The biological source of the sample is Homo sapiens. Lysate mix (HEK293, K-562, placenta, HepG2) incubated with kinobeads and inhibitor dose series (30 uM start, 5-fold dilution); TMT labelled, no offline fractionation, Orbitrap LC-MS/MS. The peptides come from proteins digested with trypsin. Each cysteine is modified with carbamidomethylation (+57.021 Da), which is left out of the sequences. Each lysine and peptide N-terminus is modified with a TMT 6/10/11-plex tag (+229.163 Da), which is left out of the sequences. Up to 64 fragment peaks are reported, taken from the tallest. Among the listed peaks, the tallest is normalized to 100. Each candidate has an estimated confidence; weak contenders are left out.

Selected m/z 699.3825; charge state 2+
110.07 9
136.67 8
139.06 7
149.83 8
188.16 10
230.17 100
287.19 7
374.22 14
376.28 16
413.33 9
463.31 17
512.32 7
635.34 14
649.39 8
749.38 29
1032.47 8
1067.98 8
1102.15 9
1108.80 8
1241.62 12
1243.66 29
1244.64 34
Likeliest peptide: GSFNNWSK
Chance of being right: 99%
Alternatives: none close
PTMs: only the fixed ones; Molecular formula: C58[13C]8H98N14[15N]2O17; Precursor error: -0.0 ppm; Explained intensity: 55%; Organism: Homo sapiens; Specificity: one end was not made by the enzyme; Stretches of unproven order: F3-N4
Annotated peaks: {"230.17": "cleaved tag", "287.19": "b1", "374.22": "b2", "376.28": "y1", "463.31": "y2", "635.34": "b4", "649.39": "y3", "749.38": "b5"}